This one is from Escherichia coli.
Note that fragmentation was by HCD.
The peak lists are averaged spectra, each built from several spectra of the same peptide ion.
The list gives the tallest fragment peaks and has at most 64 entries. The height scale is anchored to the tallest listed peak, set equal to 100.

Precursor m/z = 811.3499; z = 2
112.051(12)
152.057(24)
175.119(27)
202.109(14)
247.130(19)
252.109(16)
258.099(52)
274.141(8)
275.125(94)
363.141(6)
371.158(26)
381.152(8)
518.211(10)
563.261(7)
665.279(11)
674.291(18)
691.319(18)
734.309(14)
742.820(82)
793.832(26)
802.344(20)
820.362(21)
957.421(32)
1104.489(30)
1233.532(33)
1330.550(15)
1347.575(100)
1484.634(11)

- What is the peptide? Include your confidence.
  HHNEFHEQC(+57.02)VER
Assignment confidence: confident, 99%

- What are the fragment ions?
  1347.575	y10+
275.125	b2+
742.820	y11++
1233.532	y9+
957.421	y7+
1104.489	y8+
175.119	y1+
371.158	b3-H2O+
820.362	y6+
802.344	b6+
247.130	a2+
691.319	y5+
674.291	y10++
252.109	int HN
1330.550	y10-NH3+
734.309	y11-NH3++
1484.634	y11+
665.279	b5+
518.211	b4+
381.152	int HNE
563.261	y4+
363.141	int HNE-H2O

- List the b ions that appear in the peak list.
  b2, b4, b5 and b6.

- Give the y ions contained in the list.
  y1, y4, y5, y6, y7, y8, y9, y10 and y11.

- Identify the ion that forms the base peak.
  m/z 1347.575 is due to y10+, that is, the last 10 residues (NEFHEQCVER), charge 1+.

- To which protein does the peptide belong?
  NADPH-dependent 7-cyano-7-deazaguanine reductase (queF, Q46920), residues 224 to 235.